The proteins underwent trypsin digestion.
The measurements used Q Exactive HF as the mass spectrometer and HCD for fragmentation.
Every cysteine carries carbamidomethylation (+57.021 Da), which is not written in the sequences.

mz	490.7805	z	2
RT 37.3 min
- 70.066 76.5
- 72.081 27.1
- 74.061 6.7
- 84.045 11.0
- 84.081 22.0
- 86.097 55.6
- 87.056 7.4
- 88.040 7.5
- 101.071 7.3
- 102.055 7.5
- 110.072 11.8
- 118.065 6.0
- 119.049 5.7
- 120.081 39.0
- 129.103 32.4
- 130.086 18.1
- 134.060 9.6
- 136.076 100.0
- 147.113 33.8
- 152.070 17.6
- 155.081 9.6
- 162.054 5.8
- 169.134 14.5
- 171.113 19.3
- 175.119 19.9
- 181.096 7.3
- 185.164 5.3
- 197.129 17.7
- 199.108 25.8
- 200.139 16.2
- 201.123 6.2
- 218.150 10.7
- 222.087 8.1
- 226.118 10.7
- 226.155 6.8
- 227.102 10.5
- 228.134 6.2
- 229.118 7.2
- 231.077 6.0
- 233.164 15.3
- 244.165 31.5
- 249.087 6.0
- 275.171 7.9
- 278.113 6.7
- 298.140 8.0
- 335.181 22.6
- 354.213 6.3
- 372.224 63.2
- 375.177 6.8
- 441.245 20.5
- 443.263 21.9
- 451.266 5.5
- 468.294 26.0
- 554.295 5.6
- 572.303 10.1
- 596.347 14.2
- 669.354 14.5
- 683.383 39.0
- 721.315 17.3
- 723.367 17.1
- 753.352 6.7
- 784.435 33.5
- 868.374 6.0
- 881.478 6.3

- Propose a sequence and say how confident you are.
  VPTSGAPPVR, firm, 99%

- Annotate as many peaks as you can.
  * 70.066 = imm(P)
* 683.383 = y7
* 784.435 = y8
* 72.081 = imm(V)
* 468.294 = y4
* 441.245 = y9(2+)
* 175.119 = y1
* 197.129 = b2
* 169.134 = a2
* 596.347 = y6
* 226.118 = int GAP
* 74.061 = imm(T)
* 881.478 = y9
* 354.213 = y3-NH3
* 451.266 = y4-NH3

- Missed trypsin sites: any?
  Zero.

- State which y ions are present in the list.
  y1, y4, y6, y7, y8 and y9.